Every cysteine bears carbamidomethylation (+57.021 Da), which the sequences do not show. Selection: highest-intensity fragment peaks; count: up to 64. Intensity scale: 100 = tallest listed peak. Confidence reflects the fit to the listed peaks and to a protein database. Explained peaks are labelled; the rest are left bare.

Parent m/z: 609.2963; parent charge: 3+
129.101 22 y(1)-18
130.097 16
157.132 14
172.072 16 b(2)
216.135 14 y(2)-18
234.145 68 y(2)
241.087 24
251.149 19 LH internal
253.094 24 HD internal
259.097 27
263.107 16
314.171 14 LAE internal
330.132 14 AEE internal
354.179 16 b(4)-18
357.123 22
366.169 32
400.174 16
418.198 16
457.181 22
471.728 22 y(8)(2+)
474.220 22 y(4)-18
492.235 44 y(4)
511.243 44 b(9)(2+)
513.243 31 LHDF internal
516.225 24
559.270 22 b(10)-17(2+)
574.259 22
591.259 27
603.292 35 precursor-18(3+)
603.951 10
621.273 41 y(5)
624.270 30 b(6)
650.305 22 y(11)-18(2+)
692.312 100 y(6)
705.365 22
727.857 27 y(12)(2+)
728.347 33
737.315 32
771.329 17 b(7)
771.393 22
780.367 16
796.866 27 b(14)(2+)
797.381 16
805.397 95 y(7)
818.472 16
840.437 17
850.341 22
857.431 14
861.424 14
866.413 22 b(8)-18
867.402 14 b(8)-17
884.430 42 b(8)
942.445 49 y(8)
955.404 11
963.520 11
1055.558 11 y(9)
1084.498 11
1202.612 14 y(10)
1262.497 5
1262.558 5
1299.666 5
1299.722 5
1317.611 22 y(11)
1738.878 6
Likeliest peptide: NGSLHDFLHLAEEESK
Confidence: near certain
Modifications: none
Molecular formula: C79H120N22O28
Calculated monoisotopic mass: 1824.8642 Da
Precursor error: +1.5 ppm
Intensity explained: 62%
Observed mass: 1824.867 Da
Stretches of unproven order: N1-G2, S3-L4, S15-K16

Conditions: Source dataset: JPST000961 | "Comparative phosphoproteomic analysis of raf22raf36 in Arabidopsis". Sample source (organism): Arabidopsis thaliana. The digest was prepared with trypsin. The peptides were measured on TripleTOF 5600.